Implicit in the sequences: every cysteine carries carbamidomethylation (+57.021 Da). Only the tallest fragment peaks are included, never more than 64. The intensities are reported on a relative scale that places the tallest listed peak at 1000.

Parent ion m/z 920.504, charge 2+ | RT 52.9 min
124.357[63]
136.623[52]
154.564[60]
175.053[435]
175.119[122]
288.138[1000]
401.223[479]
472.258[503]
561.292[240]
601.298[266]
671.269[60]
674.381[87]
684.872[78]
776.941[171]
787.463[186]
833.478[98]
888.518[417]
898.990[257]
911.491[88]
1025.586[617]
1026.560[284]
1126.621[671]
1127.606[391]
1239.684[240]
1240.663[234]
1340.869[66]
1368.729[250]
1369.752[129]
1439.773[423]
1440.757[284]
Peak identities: 175.119 [y1], 561.292 [y5], 674.381 [y6], 787.463 [y7], 888.518 [y8], 1025.586 [y9], 1126.621 [y10], 1239.684 [y11], 1368.729 [y12], 684.872 [y12(2+)], 1439.773 [y13], 776.941 [y14(2+)], 833.478 [y15(2+)], 175.053 [b1], 288.138 [b2], 401.223 [b3], 472.258 [b4], 601.298 [b5], 911.491 [p-18(2+)]
Matches:
1. (+43.01)-MLLAELTHTLLSLGER, probability 90%
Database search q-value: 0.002; Protein: Myosin light chain alkali (G8XWV3); Precursor neutral mass: 1838.993 Da; Residues whose order the peaks leave open: S12-E15

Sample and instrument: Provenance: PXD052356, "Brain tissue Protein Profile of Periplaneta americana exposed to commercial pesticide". Sample from Periplaneta americana. Sample conditions: material: brain tissue; treatment: commercial pesticide (Laxman Rekha). Proteins were digested with trypsin. Instrument: Q Exactive, HCD.